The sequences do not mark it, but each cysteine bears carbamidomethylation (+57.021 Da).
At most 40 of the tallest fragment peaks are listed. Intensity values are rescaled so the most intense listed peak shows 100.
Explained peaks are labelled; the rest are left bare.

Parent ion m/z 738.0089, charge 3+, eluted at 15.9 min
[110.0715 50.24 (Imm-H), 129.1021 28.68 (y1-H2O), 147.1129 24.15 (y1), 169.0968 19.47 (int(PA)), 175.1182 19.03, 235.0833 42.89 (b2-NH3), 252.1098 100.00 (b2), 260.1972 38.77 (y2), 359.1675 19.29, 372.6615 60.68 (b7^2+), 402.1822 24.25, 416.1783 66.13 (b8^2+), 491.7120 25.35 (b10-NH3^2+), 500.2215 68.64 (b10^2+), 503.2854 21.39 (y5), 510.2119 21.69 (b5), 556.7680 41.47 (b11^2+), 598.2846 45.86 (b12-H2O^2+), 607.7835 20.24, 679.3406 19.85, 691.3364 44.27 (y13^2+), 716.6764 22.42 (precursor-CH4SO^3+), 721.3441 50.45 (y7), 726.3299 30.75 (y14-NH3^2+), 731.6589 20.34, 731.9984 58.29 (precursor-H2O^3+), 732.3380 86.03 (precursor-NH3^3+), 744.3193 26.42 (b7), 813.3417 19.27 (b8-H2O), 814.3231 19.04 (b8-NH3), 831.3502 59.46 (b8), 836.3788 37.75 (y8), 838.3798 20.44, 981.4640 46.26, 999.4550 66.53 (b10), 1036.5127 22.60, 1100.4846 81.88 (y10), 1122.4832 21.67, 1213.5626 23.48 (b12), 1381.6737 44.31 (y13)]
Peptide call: NHGNSPHSPALTYDAM(+15.99)AGDLK
Conf.: 0.99
Mods: oxidation on M16 | Elemental formula: C93H142N28O33S | Mass error: +1.5 ppm

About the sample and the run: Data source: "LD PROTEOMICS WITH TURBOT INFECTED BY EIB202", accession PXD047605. The sample was prepared from Scophthalmus maximus. The sample: material: liver lipid droplets; time: 48 hours post-injection; treatment: PBS injection (control). The protease used was trypsin. Acquisition details: instrument Q Exactive HF, fragmentation HCD.